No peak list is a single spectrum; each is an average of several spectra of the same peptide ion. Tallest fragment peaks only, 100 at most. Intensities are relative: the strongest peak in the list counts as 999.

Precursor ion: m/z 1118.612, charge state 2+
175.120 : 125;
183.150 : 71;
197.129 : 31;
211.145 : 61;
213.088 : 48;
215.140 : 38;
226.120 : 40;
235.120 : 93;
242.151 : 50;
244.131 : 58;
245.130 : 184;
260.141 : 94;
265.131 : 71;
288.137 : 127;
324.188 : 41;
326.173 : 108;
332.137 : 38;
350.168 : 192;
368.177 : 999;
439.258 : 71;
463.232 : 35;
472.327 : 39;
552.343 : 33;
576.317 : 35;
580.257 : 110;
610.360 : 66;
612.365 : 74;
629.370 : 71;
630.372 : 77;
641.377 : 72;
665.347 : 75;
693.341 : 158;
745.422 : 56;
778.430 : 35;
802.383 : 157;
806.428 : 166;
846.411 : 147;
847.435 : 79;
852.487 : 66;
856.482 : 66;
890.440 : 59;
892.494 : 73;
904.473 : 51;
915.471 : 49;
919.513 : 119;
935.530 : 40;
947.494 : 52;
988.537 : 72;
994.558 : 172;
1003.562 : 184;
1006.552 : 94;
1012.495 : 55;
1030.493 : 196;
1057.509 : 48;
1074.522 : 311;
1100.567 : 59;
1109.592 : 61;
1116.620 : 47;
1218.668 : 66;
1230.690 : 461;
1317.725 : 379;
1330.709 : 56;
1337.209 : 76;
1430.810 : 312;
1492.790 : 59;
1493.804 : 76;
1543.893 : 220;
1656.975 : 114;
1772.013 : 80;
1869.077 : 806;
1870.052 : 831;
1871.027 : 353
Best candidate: MVHPDIILSPQLFGSEILAR (0.99)
Monoisotopic mass: 2235.2086 Da
Share of listed intensity explained: 49%
Explained peaks: 175.120 y1; 472.327 y4; 745.422 y7; 892.494 y8; 1230.690 y11; 1317.725 y12; 1430.810 y13; 1543.893 y14; 1656.975 y15; 1772.013 y16; 1003.562 y18++; 368.177 b3; 580.257 b5; 693.341 b6; 806.428 b7; 919.513 b8; 1006.552 b9; 1116.620 y10-NH3; 994.558 y18-H2O++; 350.168 b3-H2O; 988.537 b9-H2O; 665.347 a6; 778.430 a7; 213.088 int(PD); 226.120 int(PQ); 235.120 int(HP); 242.151 int(QL); 326.173 int(PDI); 439.258 int(PDII); 463.232 int(HPDI); 552.343 int(PDIIL)

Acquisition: The sample derives from Escherichia coli. Fragmentation = HCD.